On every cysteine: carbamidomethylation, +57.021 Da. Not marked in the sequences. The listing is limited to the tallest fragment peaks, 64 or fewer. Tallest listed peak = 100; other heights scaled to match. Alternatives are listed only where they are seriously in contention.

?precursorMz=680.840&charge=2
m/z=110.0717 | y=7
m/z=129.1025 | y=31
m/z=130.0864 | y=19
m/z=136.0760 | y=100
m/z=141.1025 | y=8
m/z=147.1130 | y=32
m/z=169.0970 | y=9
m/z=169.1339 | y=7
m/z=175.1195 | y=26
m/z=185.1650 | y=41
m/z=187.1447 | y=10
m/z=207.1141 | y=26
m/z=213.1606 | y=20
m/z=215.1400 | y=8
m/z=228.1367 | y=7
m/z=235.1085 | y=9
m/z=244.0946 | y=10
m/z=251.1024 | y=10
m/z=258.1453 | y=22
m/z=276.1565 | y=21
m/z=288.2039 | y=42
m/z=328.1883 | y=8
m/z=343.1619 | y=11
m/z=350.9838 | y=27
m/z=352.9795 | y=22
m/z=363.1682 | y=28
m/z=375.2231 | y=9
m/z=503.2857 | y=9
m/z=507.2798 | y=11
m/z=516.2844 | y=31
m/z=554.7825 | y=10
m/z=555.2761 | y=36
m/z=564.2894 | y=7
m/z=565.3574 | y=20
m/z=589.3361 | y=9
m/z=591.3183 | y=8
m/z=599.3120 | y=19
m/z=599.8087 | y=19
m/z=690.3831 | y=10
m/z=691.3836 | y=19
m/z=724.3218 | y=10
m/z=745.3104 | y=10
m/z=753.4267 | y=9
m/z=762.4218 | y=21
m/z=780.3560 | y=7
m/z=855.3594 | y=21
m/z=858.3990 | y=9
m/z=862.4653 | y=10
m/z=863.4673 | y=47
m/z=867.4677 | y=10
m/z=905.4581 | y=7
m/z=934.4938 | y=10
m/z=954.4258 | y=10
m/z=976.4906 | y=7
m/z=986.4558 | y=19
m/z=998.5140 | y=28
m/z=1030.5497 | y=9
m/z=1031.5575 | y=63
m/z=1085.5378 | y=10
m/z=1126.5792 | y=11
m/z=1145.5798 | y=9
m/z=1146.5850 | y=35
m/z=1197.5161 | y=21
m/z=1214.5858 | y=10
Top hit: YAQMNHIQVEK
Certainty: 99%
Mods: none
Monoisotopic mass: 1359.6605 Da
Share of listed intensity explained: 44%
From protein: Rho guanine nucleotide exchange factor 16 (ARHGEF16, Q5VV41)
Taxon: Homo sapiens
Measured neutral mass: 1359.665 Da
Order not fixed by the main ion series: none
What each peak is:
m/z=110.0717 | y=7 | id=immonium H
m/z=129.1025 | y=31 | id=y1-H2O
m/z=130.0864 | y=19 | id=y1-NH3
m/z=136.0760 | y=100 | id=immonium Y
m/z=141.1025 | y=8 | id=?
m/z=147.1130 | y=32 | id=y1
m/z=169.0970 | y=9 | id=?
m/z=169.1339 | y=7 | id=?
m/z=175.1195 | y=26 | id=?
m/z=185.1650 | y=41 | id=?
m/z=187.1447 | y=10 | id=?
m/z=207.1141 | y=26 | id=a2
m/z=213.1606 | y=20 | id=?
m/z=215.1400 | y=8 | id=?
m/z=228.1367 | y=7 | id=internal-QV
m/z=235.1085 | y=9 | id=b2
m/z=244.0946 | y=10 | id=?
m/z=251.1024 | y=10 | id=?
m/z=258.1453 | y=22 | id=y2-H2O
m/z=276.1565 | y=21 | id=y2
m/z=288.2039 | y=42 | id=?
m/z=328.1883 | y=8 | id=?
m/z=343.1619 | y=11 | id=?
m/z=350.9838 | y=27 | id=?
m/z=352.9795 | y=22 | id=?
m/z=363.1682 | y=28 | id=b3
m/z=375.2231 | y=9 | id=y3
m/z=503.2857 | y=9 | id=y4
m/z=507.2798 | y=11 | id=?
m/z=516.2844 | y=31 | id=?
m/z=554.7825 | y=10 | id=y9-H2O²⁺
m/z=555.2761 | y=36 | id=y9-NH3²⁺
m/z=564.2894 | y=7 | id=?
m/z=565.3574 | y=20 | id=?
m/z=589.3361 | y=9 | id=?
m/z=591.3183 | y=8 | id=?
m/z=599.3120 | y=19 | id=y10²⁺
m/z=599.8087 | y=19 | id=y10²⁺ iso1
m/z=690.3831 | y=10 | id=?
m/z=691.3836 | y=19 | id=?
m/z=724.3218 | y=10 | id=?
m/z=745.3104 | y=10 | id=b6
m/z=753.4267 | y=9 | id=y6
m/z=762.4218 | y=21 | id=?
m/z=780.3560 | y=7 | id=?
m/z=855.3594 | y=21 | id=?
m/z=858.3990 | y=9 | id=b7
m/z=862.4653 | y=10 | id=?
m/z=863.4673 | y=47 | id=?
m/z=867.4677 | y=10 | id=y7
m/z=905.4581 | y=7 | id=?
m/z=934.4938 | y=10 | id=?
m/z=954.4258 | y=10 | id=?
m/z=976.4906 | y=7 | id=?
m/z=986.4558 | y=19 | id=b8
m/z=998.5140 | y=28 | id=y8
m/z=1030.5497 | y=9 | id=?
m/z=1031.5575 | y=63 | id=?
m/z=1085.5378 | y=10 | id=b9
m/z=1126.5792 | y=11 | id=y9
m/z=1145.5798 | y=9 | id=?
m/z=1146.5850 | y=35 | id=?
m/z=1197.5161 | y=21 | id=?
m/z=1214.5858 | y=10 | id=b10

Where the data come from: This sample is of Homo sapiens origin. These are HCD spectra.